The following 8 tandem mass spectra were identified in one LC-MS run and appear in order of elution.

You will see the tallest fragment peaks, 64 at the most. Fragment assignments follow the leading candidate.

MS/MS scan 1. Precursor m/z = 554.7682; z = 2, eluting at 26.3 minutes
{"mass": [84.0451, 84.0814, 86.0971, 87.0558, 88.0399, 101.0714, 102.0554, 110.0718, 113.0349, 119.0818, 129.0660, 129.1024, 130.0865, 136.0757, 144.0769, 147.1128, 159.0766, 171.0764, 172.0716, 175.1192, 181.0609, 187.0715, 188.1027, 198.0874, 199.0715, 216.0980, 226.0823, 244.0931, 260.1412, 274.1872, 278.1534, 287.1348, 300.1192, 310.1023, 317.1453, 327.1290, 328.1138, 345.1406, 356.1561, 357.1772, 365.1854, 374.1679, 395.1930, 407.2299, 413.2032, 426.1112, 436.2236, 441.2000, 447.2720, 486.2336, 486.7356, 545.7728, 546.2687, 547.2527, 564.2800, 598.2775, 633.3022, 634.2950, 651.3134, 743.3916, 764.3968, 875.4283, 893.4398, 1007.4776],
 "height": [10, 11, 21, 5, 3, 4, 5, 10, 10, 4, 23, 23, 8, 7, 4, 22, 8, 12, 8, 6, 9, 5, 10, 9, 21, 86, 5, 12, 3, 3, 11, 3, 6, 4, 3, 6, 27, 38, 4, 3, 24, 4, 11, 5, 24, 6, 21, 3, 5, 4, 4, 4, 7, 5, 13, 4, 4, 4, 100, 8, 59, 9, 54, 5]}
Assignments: y1 (147.1128); y2 (278.1534); y3 (365.1854); y4 (436.2236); y5 (564.2800); y6 (651.3134); y7 (764.3968); y8 (893.4398); y9 (1007.4776); b2 (216.0980); b3 (345.1406); y1-H2O (129.1024); y1-NH3 (130.0865); y2-H2O (260.1412); y5-H2O (546.2687); y5-NH3 (547.2527); y6-H2O (633.3022); y8-H2O (875.4283); b2-H2O (198.0874); b2-NH3 (199.0715); b3-H2O (327.1290); b3-NH3 (328.1138); b4-NH3 (441.2000); a2 (188.1027); a3 (317.1453); AS internal (159.0766); NE-H2O internal (226.0823); NE internal (244.0931); SQA internal (287.1348); NEL internal (357.1772); SQAS internal (374.1679); immonium E-H2O (84.0451); immonium K-NH3 (84.0814); immonium L/I (86.0971); immonium N (87.0558); immonium Q (101.0714); immonium E (102.0554)
Putative IDs:
* TNELSQASMK - 0.99
Calculated monoisotopic mass: 1107.5230 Da; Bonds covered: 9 of 9

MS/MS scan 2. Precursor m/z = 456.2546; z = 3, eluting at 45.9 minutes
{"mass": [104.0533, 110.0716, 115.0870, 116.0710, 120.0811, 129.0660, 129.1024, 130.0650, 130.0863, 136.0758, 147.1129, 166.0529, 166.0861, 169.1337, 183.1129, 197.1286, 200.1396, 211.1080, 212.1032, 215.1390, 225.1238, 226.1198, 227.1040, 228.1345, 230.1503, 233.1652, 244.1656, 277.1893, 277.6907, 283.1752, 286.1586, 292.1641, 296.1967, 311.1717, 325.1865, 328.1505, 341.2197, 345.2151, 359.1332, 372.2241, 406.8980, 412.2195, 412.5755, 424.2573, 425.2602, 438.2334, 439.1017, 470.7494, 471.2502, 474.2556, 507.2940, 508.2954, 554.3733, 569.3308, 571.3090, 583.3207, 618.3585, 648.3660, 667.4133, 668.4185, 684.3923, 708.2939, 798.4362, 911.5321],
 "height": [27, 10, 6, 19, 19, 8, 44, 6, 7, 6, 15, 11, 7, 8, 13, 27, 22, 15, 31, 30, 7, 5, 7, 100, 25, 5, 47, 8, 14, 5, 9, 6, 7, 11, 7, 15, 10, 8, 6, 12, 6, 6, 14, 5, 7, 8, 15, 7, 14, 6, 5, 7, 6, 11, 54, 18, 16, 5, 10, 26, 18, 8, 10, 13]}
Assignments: y1 (147.1129); y3 (372.2241); y5 (583.3207); y5++ (292.1641); y8 (911.5321); y11++ (618.3585); y11+++ (412.5755); y1-H2O (129.1024); y1-NH3 (130.0863); immonium M (104.0533)
Putative IDs:
* MPNISLKPNPQK - 0.90
Calculated monoisotopic mass: 1365.7439 Da; Bonds covered: 5 of 11

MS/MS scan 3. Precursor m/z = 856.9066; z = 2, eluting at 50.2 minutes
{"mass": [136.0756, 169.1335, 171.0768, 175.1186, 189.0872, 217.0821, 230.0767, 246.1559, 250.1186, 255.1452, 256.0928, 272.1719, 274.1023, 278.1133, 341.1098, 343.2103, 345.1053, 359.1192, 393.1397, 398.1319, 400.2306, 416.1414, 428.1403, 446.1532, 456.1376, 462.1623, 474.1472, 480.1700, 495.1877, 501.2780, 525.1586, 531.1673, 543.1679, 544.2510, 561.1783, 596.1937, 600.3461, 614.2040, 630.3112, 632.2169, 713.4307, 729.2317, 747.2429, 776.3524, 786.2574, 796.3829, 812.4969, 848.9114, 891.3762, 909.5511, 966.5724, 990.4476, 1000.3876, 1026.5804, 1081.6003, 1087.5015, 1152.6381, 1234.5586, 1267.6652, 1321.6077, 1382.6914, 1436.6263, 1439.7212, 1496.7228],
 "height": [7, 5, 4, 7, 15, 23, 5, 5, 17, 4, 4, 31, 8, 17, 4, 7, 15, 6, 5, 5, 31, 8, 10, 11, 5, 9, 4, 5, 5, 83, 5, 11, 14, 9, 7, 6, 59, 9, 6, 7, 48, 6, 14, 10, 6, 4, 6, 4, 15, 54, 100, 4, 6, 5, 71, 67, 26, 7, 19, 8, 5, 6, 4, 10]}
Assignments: y1 (175.1186); y2 (272.1719); y3 (343.2103); y4 (400.2306); y5 (501.2780); y6 (600.3461); y7 (713.4307); y8 (812.4969); y9 (909.5511); y10 (966.5724); y11 (1081.6003); y12 (1152.6381); y13 (1267.6652); y14 (1382.6914); y15 (1439.7212); y16 (1496.7228); b2 (217.0821); b3 (274.1023); b5 (446.1532); b6 (561.1783); b7 (632.2169); b8 (747.2429); b11 (1000.3876); y2-NH3 (255.1452); b3-H2O (256.0928); b5-H2O (428.1403); b6-H2O (543.1679); b7-H2O (614.2040); b8-H2O (729.2317); b9-H2O (786.2574); a2 (189.0872); GGD internal (230.0767); GGDD internal (345.1053); EGGD internal (359.1192)
Putative IDs:
* SEGGDDADGPVLVTGAPR - 0.99
Calculated monoisotopic mass: 1711.8013 Da; Bonds covered: 16 of 17

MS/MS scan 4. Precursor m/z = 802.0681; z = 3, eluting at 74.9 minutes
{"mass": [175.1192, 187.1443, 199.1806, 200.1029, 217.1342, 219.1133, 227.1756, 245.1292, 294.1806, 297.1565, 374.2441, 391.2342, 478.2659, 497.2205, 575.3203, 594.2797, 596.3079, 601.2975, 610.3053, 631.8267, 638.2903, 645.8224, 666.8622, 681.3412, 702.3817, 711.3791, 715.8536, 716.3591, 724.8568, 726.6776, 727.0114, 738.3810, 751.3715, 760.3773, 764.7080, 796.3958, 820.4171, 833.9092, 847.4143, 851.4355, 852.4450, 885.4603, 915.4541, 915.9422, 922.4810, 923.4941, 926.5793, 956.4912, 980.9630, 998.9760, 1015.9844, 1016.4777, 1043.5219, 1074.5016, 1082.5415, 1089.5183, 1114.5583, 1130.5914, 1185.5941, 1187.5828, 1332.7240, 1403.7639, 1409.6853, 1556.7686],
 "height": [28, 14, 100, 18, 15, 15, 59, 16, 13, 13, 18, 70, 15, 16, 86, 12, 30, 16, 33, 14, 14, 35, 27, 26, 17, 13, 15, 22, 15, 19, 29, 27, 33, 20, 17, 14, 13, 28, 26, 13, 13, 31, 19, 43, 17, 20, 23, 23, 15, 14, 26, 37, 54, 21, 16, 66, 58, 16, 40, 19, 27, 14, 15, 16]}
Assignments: y2 (294.1806); y3 (391.2342); y4 (478.2659); y5 (575.3203); y6 (738.3810); y7 (885.4603); y8 (956.4912); y9 (1043.5219); y10 (1114.5583); y11 (1185.5941); y13 (1409.6853); y14 (1556.7686); y15++ (847.4143); y16++ (915.9422); y18++ (1015.9844); y19++ (1089.5183); y19+++ (726.6776); b2 (227.1756); b3 (374.2441); b6 (711.3791); b9 (1082.5415); b10++ (610.3053); b11++ (645.8224); b12++ (681.3412); b13++ (724.8568); b14++ (760.3773); b15++ (833.9092); b10-H2O++ (601.2975); b13-H2O++ (715.8536); b14-H2O++ (751.3715); a2 (199.1806); p-NH3+++ (796.3958); PF-CO internal (217.1342); FA internal (219.1133); PF internal (245.1292); b13-H2O++ isotope (716.3591); y19+++ isotope (727.0114); y18++ isotope (1016.4777)
Putative IDs:
* LLFAEHHFSHAASAFYPSPFK - 0.99
Calculated monoisotopic mass: 2403.1800 Da; Bonds covered: 17 of 20

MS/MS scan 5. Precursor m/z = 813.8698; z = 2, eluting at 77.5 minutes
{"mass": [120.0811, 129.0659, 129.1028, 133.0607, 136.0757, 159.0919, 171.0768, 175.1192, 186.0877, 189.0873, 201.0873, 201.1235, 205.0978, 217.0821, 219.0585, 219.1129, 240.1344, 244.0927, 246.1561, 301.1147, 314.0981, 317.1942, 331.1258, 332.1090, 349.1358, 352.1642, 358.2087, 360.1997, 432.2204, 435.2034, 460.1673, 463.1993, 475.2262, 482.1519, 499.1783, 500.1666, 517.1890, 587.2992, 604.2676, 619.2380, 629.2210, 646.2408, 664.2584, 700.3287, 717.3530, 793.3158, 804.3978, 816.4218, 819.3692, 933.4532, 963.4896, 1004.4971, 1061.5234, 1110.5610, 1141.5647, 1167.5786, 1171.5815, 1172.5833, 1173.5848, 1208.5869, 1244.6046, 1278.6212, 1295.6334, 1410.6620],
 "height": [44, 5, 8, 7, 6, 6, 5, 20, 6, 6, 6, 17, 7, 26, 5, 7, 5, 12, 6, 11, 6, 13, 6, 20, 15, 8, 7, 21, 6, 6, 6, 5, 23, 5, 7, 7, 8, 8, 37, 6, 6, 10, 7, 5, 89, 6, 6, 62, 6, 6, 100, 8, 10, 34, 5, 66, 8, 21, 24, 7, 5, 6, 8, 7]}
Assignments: y1 (175.1192); y2 (246.1561); y3 (360.1997); y4 (475.2262); y5 (604.2676); y6 (717.3530); y7 (816.4218); y8 (963.4896); y9 (1110.5610); y10 (1167.5786); y11 (1295.6334); y12 (1410.6620); b2 (217.0821); b3 (332.1090); b4 (460.1673); b5 (517.1890); b6 (664.2584); y6-NH3 (700.3287); y11-NH3 (1278.6212); b3-H2O (314.0981); b5-H2O (499.1783); b5-NH3 (500.1666); b6-H2O (646.2408); b7-H2O (793.3158); a2 (189.0873); QG internal (186.0877); GF internal (205.0978); DQ internal (244.0927); DQG internal (301.1147); GFF internal (352.1642); immonium F (120.0811)
Putative IDs:
* TDDQGFFVLEDNAR - 0.99
Calculated monoisotopic mass: 1625.7322 Da; Bonds covered: 12 of 13

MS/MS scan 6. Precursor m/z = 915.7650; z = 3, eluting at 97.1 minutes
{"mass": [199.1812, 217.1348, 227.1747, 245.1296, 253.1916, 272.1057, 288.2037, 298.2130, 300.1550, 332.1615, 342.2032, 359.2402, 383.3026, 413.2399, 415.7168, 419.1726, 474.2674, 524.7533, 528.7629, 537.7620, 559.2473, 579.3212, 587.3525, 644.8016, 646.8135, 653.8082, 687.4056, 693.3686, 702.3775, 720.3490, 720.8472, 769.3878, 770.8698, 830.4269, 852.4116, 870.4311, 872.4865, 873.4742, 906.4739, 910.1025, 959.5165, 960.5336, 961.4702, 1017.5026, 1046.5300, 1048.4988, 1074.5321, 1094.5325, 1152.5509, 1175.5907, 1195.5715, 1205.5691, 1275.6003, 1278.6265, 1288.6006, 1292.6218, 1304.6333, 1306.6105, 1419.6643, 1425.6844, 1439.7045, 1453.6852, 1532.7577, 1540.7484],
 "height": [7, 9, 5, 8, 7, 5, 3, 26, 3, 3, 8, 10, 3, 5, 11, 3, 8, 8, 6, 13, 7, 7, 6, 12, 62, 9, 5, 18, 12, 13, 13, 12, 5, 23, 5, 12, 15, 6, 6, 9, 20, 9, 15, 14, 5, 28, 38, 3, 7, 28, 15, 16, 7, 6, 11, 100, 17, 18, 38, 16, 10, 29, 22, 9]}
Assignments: y2 (288.2037); y4 (579.3212); y5 (693.3686); y6 (830.4269); y6++ (415.7168); y7 (961.4702); y8 (1048.4988); y8++ (524.7533); y9 (1195.5715); y10 (1292.6218); y10++ (646.8135); y11 (1439.7045); y11++ (720.3490); y12 (1540.7484); y12++ (770.8698); b7 (769.3878); b8 (870.4311); b9 (1017.5026); b10 (1074.5321); b10++ (537.7620); b11 (1205.5691); b12 (1306.6105); b12++ (653.8082); b13 (1453.6852); y10-NH3 (1275.6003); b10-H2O++ (528.7629); b12-H2O (1288.6006); b12-H2O++ (644.8016); a10 (1046.5300); a13 (1425.6844); p-NH3+++ (910.1025); FP-CO internal (217.1348); FP internal (245.1296); PFS internal (332.1615); y11++ isotope (720.8472)
Putative IDs:
* AEGREP(ox)LTFGMTFPFSMHNYQLR - 0.99
Calculated monoisotopic mass: 2744.2839 Da; Bonds covered: 14 of 22

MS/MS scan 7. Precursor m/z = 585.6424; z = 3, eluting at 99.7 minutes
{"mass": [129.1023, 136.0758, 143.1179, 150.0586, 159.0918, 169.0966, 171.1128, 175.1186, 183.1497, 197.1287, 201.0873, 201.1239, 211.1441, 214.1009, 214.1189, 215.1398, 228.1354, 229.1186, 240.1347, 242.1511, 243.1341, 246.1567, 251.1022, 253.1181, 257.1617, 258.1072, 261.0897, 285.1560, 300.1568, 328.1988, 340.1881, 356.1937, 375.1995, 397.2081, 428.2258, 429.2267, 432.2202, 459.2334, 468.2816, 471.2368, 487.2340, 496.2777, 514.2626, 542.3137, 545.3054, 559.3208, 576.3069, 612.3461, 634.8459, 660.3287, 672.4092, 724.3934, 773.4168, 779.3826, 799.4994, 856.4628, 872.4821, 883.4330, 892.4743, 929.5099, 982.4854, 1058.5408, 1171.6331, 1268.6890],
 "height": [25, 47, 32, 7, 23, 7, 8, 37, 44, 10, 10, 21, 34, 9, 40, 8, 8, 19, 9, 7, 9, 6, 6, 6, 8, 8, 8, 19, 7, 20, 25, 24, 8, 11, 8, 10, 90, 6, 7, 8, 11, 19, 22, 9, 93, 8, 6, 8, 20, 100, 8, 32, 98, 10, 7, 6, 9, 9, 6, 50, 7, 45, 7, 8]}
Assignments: y1 (175.1186); y3 (375.1995); y4 (432.2202); y5 (545.3054); y6 (660.3287); y7 (773.4168); y8 (872.4821); y9 (929.5099); y10 (1058.5408); y11 (1171.6331); y12 (1268.6890); y12++ (634.8459); b3 (214.1189); b4 (285.1560); b5 (356.1937); b6 (487.2340); b10 (883.4330); a4 (257.1617); a5 (328.1988); VA-CO internal (143.1179); VA internal (171.1128); PL-CO internal (183.1497); AE internal (201.0873); ID-CO internal (201.1239); PL internal (211.1441); LE-CO internal (215.1398); GVA internal (228.1354); ID internal (229.1186); VAA internal (242.1511); LE internal (243.1341); GAE internal (258.1072); LEG internal (300.1568); PLE internal (340.1881); PLEG internal (397.2081); PLEGV internal (496.2777)
Putative IDs:
* GGVAAMPLEGVIDLGAER - 0.99
Calculated monoisotopic mass: 1753.9033 Da; Bonds covered: 14 of 17
Apparently also in the isolation window: RDEIPIEETLEALAR (3+, m/z 585.65): y2 (246.1567); b4 (514.2626); y5 (559.3208); y6 (672.4092); b8 (982.4854)

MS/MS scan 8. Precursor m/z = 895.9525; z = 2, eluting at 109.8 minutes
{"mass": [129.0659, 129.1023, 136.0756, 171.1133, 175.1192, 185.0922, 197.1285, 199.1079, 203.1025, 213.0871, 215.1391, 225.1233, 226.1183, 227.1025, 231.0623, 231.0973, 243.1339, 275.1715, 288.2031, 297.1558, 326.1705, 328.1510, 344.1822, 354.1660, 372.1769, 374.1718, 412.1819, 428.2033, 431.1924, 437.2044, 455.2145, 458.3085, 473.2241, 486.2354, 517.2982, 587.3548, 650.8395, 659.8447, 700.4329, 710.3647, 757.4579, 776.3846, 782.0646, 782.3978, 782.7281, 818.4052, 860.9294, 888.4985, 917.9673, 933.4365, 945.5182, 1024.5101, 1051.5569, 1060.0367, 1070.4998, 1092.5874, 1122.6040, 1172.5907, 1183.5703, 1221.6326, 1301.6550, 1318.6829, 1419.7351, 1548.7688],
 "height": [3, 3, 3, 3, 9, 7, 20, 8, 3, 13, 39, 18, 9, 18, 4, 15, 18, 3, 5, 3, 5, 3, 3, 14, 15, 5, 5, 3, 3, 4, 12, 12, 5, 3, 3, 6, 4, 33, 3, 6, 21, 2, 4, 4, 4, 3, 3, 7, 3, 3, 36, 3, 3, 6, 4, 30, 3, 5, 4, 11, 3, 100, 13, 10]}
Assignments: y1 (175.1192); y2 (288.2031); y4 (458.3085); y5 (587.3548); y6 (700.4329); y7 (757.4579); y8 (888.4985); y9 (945.5182); y10 (1092.5874); y11 (1221.6326); y12 (1318.6829); y12++ (659.8447); y13 (1419.7351); y13++ (710.3647); y14 (1548.7688); b2 (243.1339); b3 (372.1769); b4 (473.2241); y12-NH3 (1301.6550); y12-H2O++ (650.8395); b2-H2O (225.1233); b3-H2O (354.1660); b4-H2O (455.2145); a2 (215.1391); a3 (344.1822); GL internal (171.1133); TP internal (199.1079); ET-CO internal (203.1025); ET-H2O internal (213.0871); PE internal (227.1025); ET internal (231.0973); ETP internal (328.1510); PEF internal (374.1718); PEFG internal (431.1924)
Putative IDs:
* EIETPEFGMGLEGLLR - 0.99
Calculated monoisotopic mass: 1789.8920 Da; Bonds covered: 13 of 15

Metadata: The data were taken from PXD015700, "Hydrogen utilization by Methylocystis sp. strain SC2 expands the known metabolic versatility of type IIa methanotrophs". Sample origin: Methylocystis hydrogenophila. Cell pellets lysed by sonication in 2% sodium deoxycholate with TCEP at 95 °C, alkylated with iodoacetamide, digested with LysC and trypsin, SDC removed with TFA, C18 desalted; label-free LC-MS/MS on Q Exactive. Recorded for this sample: strain: SC2; material: cells. The proteins underwent trypsin digestion. Source instrument: Q Exactive.